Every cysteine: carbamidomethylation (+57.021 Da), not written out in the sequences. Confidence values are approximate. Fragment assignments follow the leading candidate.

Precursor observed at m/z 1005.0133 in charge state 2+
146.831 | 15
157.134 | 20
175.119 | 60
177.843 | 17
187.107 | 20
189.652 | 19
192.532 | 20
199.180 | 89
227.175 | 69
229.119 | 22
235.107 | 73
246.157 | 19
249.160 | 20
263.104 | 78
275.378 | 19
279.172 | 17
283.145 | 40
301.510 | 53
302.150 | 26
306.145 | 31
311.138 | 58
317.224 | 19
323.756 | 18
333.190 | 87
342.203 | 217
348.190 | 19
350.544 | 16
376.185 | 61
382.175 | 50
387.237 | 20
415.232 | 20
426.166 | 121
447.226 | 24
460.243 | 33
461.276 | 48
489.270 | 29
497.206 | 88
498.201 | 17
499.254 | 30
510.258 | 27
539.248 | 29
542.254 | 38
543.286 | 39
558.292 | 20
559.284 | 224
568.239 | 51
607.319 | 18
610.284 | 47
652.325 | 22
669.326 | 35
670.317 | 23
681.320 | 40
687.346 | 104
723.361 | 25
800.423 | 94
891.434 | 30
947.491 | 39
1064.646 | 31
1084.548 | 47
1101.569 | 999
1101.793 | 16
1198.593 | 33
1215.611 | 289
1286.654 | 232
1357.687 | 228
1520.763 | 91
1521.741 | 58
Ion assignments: y1 = 175.119, y2 = 246.157, y3 = 333.190, y5 = 559.284, y6 = 687.346, y7 = 800.423, y8 = 947.491, y10 = 1101.569, y11 = 1215.611, y12 = 1286.654, y13 = 1357.687, y14 = 1520.763, b2 = 227.175, b3 = 342.203, b4 = 489.270, b5 = 652.325, b6 = 723.361, y5-NH3 = 542.254, y6-H2O = 669.326, y6-NH3 = 670.317, y10-NH3 = 1084.548, y11-NH3 = 1198.593, b8-NH3 = 891.434, a2 = 199.180, a4 = 461.276, LD internal = 229.119, YA internal = 235.107, DF internal = 263.104, FY-CO internal = 283.145, PGF internal = 302.150, YAA internal = 306.145, FY internal = 311.138, LDF internal = 376.185, FYA internal = 382.175, PGFI internal = 415.232, DFY internal = 426.166, DFYA internal = 497.206, LDFY internal = 539.248
Sequence: LLDFYAANPGFIQPESAR
Certainty: 0.99
Monoisotopic mass: 2008.0054 Da
Mass error: +3.3 ppm
Bonds covered: 14 of 17
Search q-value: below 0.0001
Measured neutral mass: 2008.012 Da

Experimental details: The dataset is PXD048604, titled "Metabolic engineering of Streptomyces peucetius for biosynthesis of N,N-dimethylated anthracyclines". Taxonomy: Streptomyces peucetius subsp. caesius. The enzyme used for digestion was trypsin. The peptide ions were fragmented by HCD; the mass spectrometer was Q Exactive HF.